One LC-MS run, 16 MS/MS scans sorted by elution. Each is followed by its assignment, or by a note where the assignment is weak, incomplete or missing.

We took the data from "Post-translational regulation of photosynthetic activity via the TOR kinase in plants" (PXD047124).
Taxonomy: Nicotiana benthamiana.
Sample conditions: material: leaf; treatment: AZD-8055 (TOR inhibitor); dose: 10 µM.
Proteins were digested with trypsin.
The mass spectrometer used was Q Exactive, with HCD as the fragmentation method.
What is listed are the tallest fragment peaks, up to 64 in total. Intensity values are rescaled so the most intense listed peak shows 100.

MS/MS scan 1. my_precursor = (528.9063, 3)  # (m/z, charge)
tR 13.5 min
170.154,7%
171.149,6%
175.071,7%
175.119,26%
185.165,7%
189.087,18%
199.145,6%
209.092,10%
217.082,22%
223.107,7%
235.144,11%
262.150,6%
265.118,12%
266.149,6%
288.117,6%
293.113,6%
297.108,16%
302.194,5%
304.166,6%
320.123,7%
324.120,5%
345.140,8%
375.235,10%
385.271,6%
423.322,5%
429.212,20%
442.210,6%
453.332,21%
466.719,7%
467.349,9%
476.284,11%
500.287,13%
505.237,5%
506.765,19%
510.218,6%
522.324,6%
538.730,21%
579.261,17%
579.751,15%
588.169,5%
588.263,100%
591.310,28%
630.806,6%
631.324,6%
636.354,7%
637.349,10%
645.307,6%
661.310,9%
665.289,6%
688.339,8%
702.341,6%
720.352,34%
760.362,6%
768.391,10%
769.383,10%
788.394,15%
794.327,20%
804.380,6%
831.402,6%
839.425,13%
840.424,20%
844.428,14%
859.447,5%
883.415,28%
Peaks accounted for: 297.108: y2 +YD | 760.362: b8 | 466.719: b10^2 +AT | 588.263: b12^2 +QD | 579.261: b12-18^2 | 579.751: b12-17^2 | 345.140: int(TQD)
ID: VGGANHSHATQDLYD
Assignment confidence: 75%
Other contenders: none of these, 25%

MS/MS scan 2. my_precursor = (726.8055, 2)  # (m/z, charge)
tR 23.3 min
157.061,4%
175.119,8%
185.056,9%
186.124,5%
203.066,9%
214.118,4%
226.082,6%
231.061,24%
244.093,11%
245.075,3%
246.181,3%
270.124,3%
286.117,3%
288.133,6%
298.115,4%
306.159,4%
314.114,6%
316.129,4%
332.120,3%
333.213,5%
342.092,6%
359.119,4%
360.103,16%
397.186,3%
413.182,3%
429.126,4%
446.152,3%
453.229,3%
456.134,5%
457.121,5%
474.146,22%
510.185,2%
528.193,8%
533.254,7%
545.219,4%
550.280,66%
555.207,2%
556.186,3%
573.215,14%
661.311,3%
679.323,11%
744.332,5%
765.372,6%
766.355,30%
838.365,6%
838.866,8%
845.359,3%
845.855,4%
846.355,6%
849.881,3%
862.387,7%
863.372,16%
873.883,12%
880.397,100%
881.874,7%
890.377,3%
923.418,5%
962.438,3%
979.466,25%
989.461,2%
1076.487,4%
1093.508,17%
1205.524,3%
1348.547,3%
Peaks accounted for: 175.119: y1 +R | 306.159: y2 +M | 453.229: y3 +F | 550.280: y4 +P | 679.323: y5 +Q[Deamidated] | 766.355: y6 +S | 880.397: y7 +N | 979.466: y8 +V | 1093.508: y9 +N | 231.061: b2 +DD | 360.103: b3 +E | 474.146: b4 +N | 573.215: b5 +V | 533.254: y4-17 | 862.387: y7-18 | 863.372: y7-17 | 962.438: y8-17 | 1076.487: y9-17 | 1205.524: y10-17 | 342.092: b3-18 | 456.134: b4-18 | 457.121: b4-17 | 555.207: b5-18 | 556.186: b5-17 | 203.066: a2 | 446.152: a4 | 545.219: a5 | 186.124: int(NV-28) | 214.118: int(NV) | 226.082: int(EN-18) | 244.093: int(EN) | 245.075: int(DE) | 359.119: int(DEN)
ID: DDENVNSQ[Deamidated]PFMR
Assignment confidence: 99%
Modifications: deamidation on Q8; Elemental formula: C59H89N17O24S; Calculated monoisotopic mass: 1451.5987 Da

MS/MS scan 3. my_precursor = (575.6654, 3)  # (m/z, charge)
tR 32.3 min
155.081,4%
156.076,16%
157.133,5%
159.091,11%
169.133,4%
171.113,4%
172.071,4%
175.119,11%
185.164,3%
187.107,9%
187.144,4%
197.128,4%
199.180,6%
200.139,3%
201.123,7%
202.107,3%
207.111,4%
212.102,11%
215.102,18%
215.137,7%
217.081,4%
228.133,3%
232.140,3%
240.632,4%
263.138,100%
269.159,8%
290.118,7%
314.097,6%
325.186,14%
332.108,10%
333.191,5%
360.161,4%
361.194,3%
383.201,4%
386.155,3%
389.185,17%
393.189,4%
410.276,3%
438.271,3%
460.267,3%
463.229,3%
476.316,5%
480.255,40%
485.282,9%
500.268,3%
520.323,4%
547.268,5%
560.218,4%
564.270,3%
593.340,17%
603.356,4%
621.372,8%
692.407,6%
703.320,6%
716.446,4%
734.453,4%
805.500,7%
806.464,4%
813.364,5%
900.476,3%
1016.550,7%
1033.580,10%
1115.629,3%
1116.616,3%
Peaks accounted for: 156.076: y1 +H | 269.159: y2 +I | 383.201: y3 +N | 480.255: y4 +P | 240.632: y4^2 | 593.340: y5 +L | 692.407: y6 +V | 520.323: b5 | 621.372: b6 +T | 734.453: b7 +I | 805.500: b8 +A | 460.267: b9^2 +N | 1033.580: b11 +GG | 463.229: y4-17 | 603.356: b6-18 | 716.446: b7-18 | 1016.550: b11-17 | 1115.629: b12-17 | 199.180: a2 | 325.186: int(LPN) | 438.271: int(LPNI)
ID: LLGHVTIANGGVLPNIH
Assignment confidence: 99%
Modifications: none; Elemental formula: C78H129N23O21; Calculated monoisotopic mass: 1723.9733 Da

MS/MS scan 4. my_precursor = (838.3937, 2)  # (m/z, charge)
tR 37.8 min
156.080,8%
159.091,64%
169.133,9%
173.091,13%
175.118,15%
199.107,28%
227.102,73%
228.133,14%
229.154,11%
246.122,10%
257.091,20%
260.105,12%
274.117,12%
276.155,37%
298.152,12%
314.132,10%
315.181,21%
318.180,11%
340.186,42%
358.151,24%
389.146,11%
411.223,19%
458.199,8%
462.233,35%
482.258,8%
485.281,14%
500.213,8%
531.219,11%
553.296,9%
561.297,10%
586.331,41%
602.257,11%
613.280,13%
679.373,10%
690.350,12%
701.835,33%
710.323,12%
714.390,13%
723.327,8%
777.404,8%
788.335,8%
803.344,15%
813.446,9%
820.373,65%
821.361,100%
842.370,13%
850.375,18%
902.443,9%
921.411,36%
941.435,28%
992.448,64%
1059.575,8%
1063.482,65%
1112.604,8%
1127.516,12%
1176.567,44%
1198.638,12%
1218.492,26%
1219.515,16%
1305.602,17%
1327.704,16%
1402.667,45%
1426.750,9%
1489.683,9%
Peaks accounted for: 276.155: y2 +KE | 462.233: y3 +W | 561.297: y4 +V | 690.350: y5 +E | 850.375: y6 +C[Carbamidomethyl] | 921.411: y7 +A | 992.448: y8 +A | 1063.482: y9 +A | 1176.567: y10 +L | 1305.602: y11 +E | 1402.667: y12 +P | 701.835: y12^2 | 1489.683: y13 +S | 274.117: b2 +WS | 500.213: b4 +PE | 246.122: a2 | 314.132: int(SPE) | 340.186: int(PEL) | 389.146: int(C[Carbamidomethyl]EV) | 411.223: int(PELA) | 482.258: int(PELAA) | 553.296: int(PELAAA) | 159.091: immonium W
ID: WSPELAAAC[Carbamidomethyl]EVWKE
Assignment confidence: 99%
Modifications: carbamidomethylation on C9; Elemental formula: C76H110N18O23S; Calculated monoisotopic mass: 1674.7712 Da

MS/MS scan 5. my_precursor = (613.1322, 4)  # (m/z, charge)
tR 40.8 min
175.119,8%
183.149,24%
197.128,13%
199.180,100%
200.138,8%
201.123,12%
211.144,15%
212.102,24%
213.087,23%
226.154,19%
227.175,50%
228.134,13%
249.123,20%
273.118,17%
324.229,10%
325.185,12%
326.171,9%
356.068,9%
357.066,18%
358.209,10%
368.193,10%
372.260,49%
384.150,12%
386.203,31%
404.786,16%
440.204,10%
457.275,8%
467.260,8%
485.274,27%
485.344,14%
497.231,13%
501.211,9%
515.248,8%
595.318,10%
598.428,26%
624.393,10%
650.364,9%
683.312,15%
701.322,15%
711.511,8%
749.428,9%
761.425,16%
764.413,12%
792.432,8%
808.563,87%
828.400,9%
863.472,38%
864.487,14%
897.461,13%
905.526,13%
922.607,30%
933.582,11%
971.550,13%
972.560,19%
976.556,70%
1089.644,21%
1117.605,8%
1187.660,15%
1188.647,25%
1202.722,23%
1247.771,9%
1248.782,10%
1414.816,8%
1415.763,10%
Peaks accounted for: 372.260: y3 +PKK | 485.344: y4 +L | 598.428: y5 +L | 711.511: y6 +I | 808.563: y7 +P | 404.786: y7^2 | 922.607: y8 +N | 1247.771: y11 +PN[Deamidated]I | 624.393: y11^2 | 227.175: b2 +LL | 1089.644: b12 | 1202.722: b13 +L | 972.560: b11-18 | 199.180: a2 | 228.134: int(AGV) | 324.229: int(PIL) | 325.185: int(INP) | 326.171: int(LPN[Deamidated]) | 1248.782: y11 13C
ID: LLAGVTIAHGGVLPN[Deamidated]INPILLPKK
Assignment confidence: 65%
Other contenders: LLAGVTIAHGGVLPNINPILLPKK picked at isotope +1, 15%; none of these, 20%
Either deamidation, or the instrument picked a heavier isotope.

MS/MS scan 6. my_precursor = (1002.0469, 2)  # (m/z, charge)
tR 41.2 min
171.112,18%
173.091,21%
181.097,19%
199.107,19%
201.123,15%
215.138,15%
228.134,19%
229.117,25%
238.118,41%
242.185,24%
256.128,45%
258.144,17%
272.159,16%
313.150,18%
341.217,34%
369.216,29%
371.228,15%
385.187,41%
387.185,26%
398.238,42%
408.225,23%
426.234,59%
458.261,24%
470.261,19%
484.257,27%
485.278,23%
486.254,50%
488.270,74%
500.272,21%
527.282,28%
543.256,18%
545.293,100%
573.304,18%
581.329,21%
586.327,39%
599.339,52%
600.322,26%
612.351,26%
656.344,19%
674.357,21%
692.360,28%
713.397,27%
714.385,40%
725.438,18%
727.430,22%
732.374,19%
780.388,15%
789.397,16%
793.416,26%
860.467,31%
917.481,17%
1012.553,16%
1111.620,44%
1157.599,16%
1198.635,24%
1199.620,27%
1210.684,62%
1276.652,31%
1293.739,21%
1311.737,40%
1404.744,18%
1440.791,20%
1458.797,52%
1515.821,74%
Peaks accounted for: 488.270: y5 | 545.293: y6 +G | 692.360: y7 +F | 793.416: y8 +T | 1276.652: y13 | 1404.744: y14 +K | 229.117: b2 +VE | 387.185: b4 +TG | 486.254: b5 +V | 599.339: b6 +L | 727.430: b7 +K | 1012.553: b10 +PGM | 1111.620: b11 +V | 1210.684: b12 +V | 1311.737: b13 +T | 1458.797: b14 +F | 1515.821: b15 +G | 215.138: y2-18 | 272.159: y3-18 | 470.261: y5-18 | 527.282: y6-18 | 674.357: y7-18 | 581.329: b6-18 | 1440.791: b14-18 | 201.123: a2 | 458.261: a5 | 171.112: int(GL) | 181.097: int(PT-18) | 199.107: int(PT) | 238.118: int(GPT-18) | 242.185: int(LK) | 256.128: int(GPT) | 258.144: int(TGV) | 313.150: int(GPTG) | 369.216: int(PTGL) | 371.228: int(TGVL) | 385.187: int(PGMV) | 484.257: int(PGMVV)
ID: VETGVLKPGMVVTFGPTGLT
Assignment confidence: 99%
Modifications: none; Elemental formula: C91H151N21O27S; Calculated monoisotopic mass: 2002.0809 Da

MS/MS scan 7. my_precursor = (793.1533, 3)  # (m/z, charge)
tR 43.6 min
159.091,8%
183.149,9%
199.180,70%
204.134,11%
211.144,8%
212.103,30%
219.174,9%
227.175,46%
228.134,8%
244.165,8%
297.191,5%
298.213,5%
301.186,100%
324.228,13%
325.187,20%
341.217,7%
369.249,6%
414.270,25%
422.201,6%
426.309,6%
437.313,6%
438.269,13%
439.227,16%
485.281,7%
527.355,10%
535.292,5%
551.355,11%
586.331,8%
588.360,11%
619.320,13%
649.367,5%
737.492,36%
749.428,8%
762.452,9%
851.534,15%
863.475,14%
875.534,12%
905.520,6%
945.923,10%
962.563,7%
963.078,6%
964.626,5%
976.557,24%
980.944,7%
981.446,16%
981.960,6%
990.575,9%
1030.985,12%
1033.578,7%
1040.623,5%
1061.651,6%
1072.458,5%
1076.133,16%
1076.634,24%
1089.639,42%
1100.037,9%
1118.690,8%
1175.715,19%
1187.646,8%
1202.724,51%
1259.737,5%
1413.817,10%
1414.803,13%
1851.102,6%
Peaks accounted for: no assignments
ID: no reliable match

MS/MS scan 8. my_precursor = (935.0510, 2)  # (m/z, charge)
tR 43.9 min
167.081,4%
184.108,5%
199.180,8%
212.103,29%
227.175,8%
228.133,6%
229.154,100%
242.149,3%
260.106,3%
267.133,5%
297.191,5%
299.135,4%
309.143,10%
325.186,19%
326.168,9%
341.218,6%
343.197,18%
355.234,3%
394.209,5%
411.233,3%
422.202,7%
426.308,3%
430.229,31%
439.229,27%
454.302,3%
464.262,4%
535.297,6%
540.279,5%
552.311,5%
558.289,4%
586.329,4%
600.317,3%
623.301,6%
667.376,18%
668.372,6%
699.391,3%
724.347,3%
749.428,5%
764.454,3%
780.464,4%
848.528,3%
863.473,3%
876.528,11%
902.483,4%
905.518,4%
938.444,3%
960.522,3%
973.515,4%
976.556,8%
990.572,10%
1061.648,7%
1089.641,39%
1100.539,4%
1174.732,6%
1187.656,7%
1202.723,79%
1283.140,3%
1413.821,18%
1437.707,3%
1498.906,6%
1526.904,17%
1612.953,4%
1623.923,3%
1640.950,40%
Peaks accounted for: 229.154: y2 +PI | 343.197: y3 +N | 667.376: y6 +PNI | 780.464: y7 +L | 227.175: b2 +LL | 355.234: b4 +AG | 454.302: b5 +V | 876.528: b9 | 990.572: b11 +GG | 1089.641: b12 +V | 1202.723: b13 +L | 1413.821: b15 +PN | 1526.904: b16 +I | 1640.950: b17 +N | 325.186: y3-18 | 326.168: y3-17 | 699.391: y14-18^2 | 749.428: y15-17^2 | 1623.923: b17-17 | 199.180: a2 | 426.308: a5 | 1061.648: a12 | 1174.732: a13 | 1498.906: a16 | 1612.953: a17 | 184.108: int(PN-28) | 212.103: int(PN) | 228.133: int(NI) | 242.149: int(LAG) | 341.218: int(LAGV) | 439.229: int(PNIN)
ID: LLAGVTIAHGGVLPNINPI
Assignment confidence: 99%
Modifications: none; Elemental formula: C86H145N23O23; Calculated monoisotopic mass: 1868.0884 Da

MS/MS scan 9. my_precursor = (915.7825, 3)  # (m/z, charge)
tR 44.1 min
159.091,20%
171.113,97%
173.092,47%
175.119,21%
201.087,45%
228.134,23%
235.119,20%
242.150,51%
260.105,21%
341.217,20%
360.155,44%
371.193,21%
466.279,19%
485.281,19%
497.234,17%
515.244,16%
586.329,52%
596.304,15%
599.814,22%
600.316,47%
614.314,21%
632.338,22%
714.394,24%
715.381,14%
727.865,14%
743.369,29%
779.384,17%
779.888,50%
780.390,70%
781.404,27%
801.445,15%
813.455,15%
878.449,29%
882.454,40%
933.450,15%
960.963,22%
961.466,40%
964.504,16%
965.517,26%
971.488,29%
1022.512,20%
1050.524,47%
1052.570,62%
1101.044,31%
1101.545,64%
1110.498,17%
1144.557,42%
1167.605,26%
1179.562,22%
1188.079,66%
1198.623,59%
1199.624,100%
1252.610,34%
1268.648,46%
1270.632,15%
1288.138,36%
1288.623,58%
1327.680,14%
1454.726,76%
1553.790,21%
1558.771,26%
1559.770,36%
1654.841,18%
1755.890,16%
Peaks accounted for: 466.279: y3 +RYK | 1052.570: y9 | 1167.605: y10 +D | 1268.648: y11 +T | 1454.726: y12 +W | 727.865: y12^2 | 1553.790: y13 +V | 1654.841: y14 +T | 1755.890: y15 +T | 878.449: y15^2 | 971.488: y16^2 +W | 1050.524: y18^2 +GT | 1101.044: y19^2 +T | 1144.557: y20^2 +S | 1188.079: y21^2 +S | 1252.610: y22^2 +E | 171.113: b2 +VA | 242.150: b3 +A | 371.193: b4 +E | 1179.562: y21-17^2 | 173.092: int(AE-28) | 201.087: int(AE) | 159.091: immonium W | 1101.545: y19^2 13C
ID: VAAESSTGTWTTVWTDGLTSLDRYK
Assignment confidence: 99%
Modifications: none; Elemental formula: C121H185N31O42; Calculated monoisotopic mass: 2744.3293 Da

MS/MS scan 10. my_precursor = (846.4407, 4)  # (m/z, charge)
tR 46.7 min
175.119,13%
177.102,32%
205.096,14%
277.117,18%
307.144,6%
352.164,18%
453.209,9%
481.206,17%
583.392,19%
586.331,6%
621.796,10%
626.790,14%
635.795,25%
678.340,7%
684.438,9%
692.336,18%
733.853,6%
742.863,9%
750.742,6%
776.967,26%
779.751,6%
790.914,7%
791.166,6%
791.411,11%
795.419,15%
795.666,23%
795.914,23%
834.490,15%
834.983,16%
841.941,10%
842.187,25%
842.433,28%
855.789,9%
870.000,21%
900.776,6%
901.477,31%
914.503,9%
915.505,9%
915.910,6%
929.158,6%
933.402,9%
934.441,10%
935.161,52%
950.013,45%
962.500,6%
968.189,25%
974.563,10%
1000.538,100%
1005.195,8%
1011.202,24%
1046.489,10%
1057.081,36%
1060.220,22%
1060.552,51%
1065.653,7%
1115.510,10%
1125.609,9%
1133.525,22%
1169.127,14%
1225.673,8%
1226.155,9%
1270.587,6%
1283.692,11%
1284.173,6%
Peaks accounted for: 175.119: y1 +R | 583.392: y5 | 684.438: y6 +T | 776.967: y14^2 | 834.490: y15^2 +D | 870.000: y16^2 +A | 950.013: y17^2 +C[Carbamidomethyl] | 1000.538: y18^2 +T | 1057.081: y19^2 +L | 1125.609: y20^2 +H | 750.742: y20^3 | 1169.127: y21^2 +S | 779.751: y21^3 | 1225.673: y22^2 +I | 855.789: y23^3 +D | 901.477: y24^3 +H | 935.161: y25^3 +T | 968.189: y26^3 +V | 1011.202: y27^3 +E | 1060.220: y28^3 +F | 795.419: y28^4 | 205.096: b2 +GF | 352.164: b3 +F | 481.206: b4 +E | 933.402: b8 | 1046.489: b9 +I | 1133.525: b10 +S | 1270.587: b11 +H | 635.795: b11^2 | 692.336: b12^2 +L | 742.863: b13^2 +T | 915.910: b16^2 +C[Carbamidomethyl]AD | 1115.510: b10-18 | 626.790: b11-18^2 | 733.853: b13-18^2 | 177.102: a2 | 453.209: a4 | 841.941: parent-18^4 | 842.187: parent-17^4 | 277.117: int(FE) | 795.666: y28^4 13C | 795.914: y28^4 13C2 | 842.433: parent-17^4 13C | 1060.552: y28^3 13C
ID: GFFEVTHDISHLTC[Carbamidomethyl]ADFLRAPGVQTPVIVR
Assignment confidence: 75%
Other contenders: none of these, 25%

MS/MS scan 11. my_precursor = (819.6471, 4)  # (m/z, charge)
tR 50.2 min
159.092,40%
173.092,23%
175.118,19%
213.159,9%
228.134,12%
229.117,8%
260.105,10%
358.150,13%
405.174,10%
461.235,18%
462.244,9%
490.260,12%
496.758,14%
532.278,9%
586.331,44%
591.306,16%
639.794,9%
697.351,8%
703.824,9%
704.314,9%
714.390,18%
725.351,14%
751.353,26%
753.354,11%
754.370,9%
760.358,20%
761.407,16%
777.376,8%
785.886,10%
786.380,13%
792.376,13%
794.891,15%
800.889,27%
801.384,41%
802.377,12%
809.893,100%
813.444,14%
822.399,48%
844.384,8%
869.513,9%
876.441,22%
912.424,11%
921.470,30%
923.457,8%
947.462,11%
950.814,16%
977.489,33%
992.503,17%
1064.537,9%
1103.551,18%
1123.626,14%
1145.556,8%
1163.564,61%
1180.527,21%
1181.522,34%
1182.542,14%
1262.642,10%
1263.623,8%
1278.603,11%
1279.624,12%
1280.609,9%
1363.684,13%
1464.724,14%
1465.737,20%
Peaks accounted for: 175.118: y1 +R | 490.260: y4 +SLD | 591.306: y5 +T | 761.407: y7 +GL | 876.441: y8 +D | 977.489: y9 +T | 1163.564: y10 +W | 1262.642: y11 +V | 1363.684: y12 +T | 1464.724: y13 +T | 751.353: b8 | 822.399: b9 +A | 921.470: b10 +V | 992.503: b11 +A | 1279.624: b14 +AES | 1145.556: y10-18 | 159.092: immonium W | 1465.737: y13 13C
ID: VPPEEAGAAVAAESSTGTWTTVWTDGLTSLDR
Assignment confidence: 90%
Modifications: none; Elemental formula: C142H219N37O52; Calculated monoisotopic mass: 3274.5630 Da

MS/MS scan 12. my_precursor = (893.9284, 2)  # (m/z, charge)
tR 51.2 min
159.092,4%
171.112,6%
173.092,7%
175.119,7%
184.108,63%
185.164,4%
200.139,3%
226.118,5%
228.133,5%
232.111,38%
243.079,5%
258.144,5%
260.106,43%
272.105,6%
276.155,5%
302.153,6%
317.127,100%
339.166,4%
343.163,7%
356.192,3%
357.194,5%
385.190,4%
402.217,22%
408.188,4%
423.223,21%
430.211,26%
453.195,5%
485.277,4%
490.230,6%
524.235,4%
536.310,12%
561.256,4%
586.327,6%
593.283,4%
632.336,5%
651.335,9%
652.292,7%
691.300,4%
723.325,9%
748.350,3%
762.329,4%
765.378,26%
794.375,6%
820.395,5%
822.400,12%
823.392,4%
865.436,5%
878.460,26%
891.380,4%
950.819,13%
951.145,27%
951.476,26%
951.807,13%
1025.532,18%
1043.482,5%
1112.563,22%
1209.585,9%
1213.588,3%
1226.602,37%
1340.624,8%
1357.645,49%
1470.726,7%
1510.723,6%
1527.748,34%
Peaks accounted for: 276.155: y2 +EK | 423.223: y3 +F | 536.310: y4 +I | 651.335: y5 +D | 765.378: y6 +N | 878.460: y7 +I | 1025.532: y8 +F | 1112.563: y9 +S | 1226.602: y10 +N | 1357.645: y11 +M | 1470.726: y12 +I | 1527.748: y13 +G | 260.106: b2 +[Carbamidomethyl]-AM | 317.127: b3 +G | 430.211: b4 +I | 561.256: b5 +M | 762.329: b7 +NS | 258.144: y2-18 | 748.350: y6-17 | 1209.585: y10-17 | 1340.624: y11-17 | 1510.723: y13-17 | 891.380: b8-18 | 232.111: a2 | 402.217: a4 | 171.112: int(GI) | 200.139: int(IN-28) | 228.133: int(IN) | 302.153: int(MGI) | 343.163: int(IND) | 490.230: int(FIND)
ID: [Carbamidomethyl]-AMGIMNSFINDIFEK
Assignment confidence: 45%
Other contenders: AM[Carbamidomethyl]GIMNSFINDIFEK, 30%; none of these, 25%
The fragments leave the site open.

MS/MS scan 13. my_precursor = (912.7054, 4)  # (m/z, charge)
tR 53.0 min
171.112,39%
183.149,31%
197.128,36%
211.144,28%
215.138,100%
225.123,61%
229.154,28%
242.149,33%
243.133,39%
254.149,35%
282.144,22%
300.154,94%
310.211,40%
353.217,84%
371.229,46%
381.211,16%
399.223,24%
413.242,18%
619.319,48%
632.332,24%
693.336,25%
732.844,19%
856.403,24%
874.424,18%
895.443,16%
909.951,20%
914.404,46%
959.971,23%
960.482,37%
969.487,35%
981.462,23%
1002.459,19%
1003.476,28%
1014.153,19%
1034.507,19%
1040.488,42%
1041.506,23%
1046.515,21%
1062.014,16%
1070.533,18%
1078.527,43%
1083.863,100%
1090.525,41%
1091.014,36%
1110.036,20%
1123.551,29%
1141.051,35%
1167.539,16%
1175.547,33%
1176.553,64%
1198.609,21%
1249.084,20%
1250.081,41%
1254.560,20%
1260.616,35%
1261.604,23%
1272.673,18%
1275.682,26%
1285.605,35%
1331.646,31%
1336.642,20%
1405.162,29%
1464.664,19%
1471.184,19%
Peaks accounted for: 960.482: y8 | 1123.551: y9 +Y | 1260.616: y10 +H | 1331.646: y11 +A | 959.971: y17^2 | 1062.014: y19^2 +GF | 1090.525: y20^2 +G | 1141.051: y21^2 +T | 1336.642: y24^2 +DYL | 1405.162: y25^2 +H | 1083.863: y29^3 | 243.133: b2 +EL | 300.154: b3 +G | 399.223: b4 +V | 1040.488: b28^3 | 225.123: b2-18 | 282.144: b3-18 | 381.211: b4-18 | 215.138: a2 | 371.229: a4 | 254.149: int(GVP) | 310.211: int(VPI) | 693.336: int(PIVMHD)
ID: ELGVPIVMHDYLTGGFTANTSLAHYC[Carbamidomethyl]RDNGLLL
Assignment confidence: 90%
Modifications: carbamidomethylation on C26; Elemental formula: C162H251N43O49S2; Calculated monoisotopic mass: 3646.7912 Da; From protein: Ribulose bisphosphate carboxylase large chain (rbcL, Q3C1J4)

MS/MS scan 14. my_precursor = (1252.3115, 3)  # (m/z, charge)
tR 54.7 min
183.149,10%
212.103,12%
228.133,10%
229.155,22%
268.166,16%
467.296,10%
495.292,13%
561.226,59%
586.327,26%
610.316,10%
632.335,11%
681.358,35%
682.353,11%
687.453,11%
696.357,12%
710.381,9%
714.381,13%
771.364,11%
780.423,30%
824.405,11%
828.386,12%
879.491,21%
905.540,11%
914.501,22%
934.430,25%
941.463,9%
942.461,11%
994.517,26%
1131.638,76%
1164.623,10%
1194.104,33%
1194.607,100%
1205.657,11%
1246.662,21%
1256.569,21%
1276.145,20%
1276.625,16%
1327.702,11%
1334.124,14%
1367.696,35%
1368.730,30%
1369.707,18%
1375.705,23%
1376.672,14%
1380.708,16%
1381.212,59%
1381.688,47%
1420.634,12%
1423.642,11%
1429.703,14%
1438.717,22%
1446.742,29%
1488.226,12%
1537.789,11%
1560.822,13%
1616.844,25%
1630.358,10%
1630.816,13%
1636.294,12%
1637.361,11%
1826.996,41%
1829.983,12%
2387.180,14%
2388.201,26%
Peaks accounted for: 905.540: y8 | 1131.638: y10 +PE | 1246.662: y11 +D | 1375.705: y12 +E | 1446.742: y13 +A | 1616.844: y15 +GL | 1826.996: y17 +PL | 2387.180: y23 | 1194.104: y23^2 | 1380.708: y26^2 +PLY | 228.133: b3 +VAG | 495.292: b6 +GPL | 681.358: b8 +GE | 780.423: b9 +V | 879.491: b10 +V | 994.517: b11 +D | 229.155: y2-17 | 1429.703: y13-17 | 467.296: a6 | 212.103: int(GGP) | 268.166: int(GPL) | 561.226: int(PGGSFD) | 1194.607: y23^2 13C | 1381.212: y26^2 13C | 2388.201: y23 13C
ID: VAGGPLGEVVDPLYPGGSFDPLGLAEDPEAFAELKVK picked at isotope +1
Assignment confidence: 90%
Modifications: none; Elemental formula: C173H265N39O54; Calculated monoisotopic mass: 3752.9189 Da

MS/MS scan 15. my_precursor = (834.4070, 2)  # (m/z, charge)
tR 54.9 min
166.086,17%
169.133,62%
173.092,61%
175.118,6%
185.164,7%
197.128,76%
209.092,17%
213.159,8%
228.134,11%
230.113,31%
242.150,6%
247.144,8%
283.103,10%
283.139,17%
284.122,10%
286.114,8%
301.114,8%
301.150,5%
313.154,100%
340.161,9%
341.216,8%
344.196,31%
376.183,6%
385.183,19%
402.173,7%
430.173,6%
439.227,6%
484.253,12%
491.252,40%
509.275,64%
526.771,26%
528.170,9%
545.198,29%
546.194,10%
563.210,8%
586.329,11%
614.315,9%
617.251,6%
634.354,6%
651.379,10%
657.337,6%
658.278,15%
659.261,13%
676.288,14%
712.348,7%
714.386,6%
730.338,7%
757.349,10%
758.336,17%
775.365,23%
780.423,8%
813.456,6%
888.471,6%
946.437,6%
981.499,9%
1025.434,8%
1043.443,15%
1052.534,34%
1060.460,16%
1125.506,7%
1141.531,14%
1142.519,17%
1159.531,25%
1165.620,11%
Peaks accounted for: 166.086: y1 +F | 313.154: y2 +F | 509.275: y4 +PV | 301.114: b3 +EGN | 563.210: b5 +FD | 676.288: b6 +L | 775.365: b7 +V | 946.437: b9 +GN | 1060.460: b10 +N | 1159.531: b11 +V | 283.103: b3-18 | 430.173: b4-18 | 545.198: b5-18 | 658.278: b6-18 | 659.261: b6-17 | 757.349: b7-18 | 758.336: b7-17 | 1043.443: b10-17 | 1141.531: b11-18 | 1142.519: b11-17 | 286.114: int(GNN) | 344.196: int(PVF) | 376.183: int(FDL) | 385.183: int(VGNN)
ID: EGNFDLVGNNVPVFF
Assignment confidence: 99%
Modifications: none; Elemental formula: C78H110N18O23; Calculated monoisotopic mass: 1666.7991 Da

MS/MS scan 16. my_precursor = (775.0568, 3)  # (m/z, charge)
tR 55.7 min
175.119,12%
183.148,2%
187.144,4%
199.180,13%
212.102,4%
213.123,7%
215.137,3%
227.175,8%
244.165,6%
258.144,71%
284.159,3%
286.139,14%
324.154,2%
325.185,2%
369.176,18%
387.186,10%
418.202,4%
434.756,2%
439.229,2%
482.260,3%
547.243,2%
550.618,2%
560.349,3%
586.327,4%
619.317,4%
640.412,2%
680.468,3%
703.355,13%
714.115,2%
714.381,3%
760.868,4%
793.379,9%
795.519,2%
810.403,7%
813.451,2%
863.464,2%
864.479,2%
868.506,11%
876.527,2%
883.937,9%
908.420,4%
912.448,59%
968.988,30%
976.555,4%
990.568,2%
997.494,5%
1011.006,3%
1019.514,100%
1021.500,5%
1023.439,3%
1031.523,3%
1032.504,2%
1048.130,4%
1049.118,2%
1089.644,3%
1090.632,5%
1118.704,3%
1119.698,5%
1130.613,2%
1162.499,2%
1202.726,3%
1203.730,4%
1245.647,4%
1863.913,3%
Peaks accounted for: 175.119: y1 +R | 418.202: y3 +QD | 547.243: y4 +E | 793.379: y6 +FV | 1023.439: y8 +DD | 703.355: y11^2 +LLR | 760.868: y12^2 +D | 810.403: y13^2 +V | 883.937: y14^2 +F | 912.448: y15^2 +G | 968.988: y16^2 +L | 1019.514: y17^2 +T | 286.139: b2 +[Carbamidomethyl]-DI | 387.186: b3 +T | 1162.499: y9-17 | 1011.006: y17-17^2 | 369.176: b3-18 | 482.260: b4-18 | 258.144: a2 | 187.144: int(IT-28) | 199.180: int(LL-28) | 215.137: int(IT) | 227.175: int(LL)
ID: [Carbamidomethyl]-DITLGFVDLLRDDFVEQDR
Assignment confidence: 50%
Other contenders: D[Carbamidomethyl]ITLGFVDLLRDDFVEQDR, 15%; none of these, 35%
The fragments leave the site open.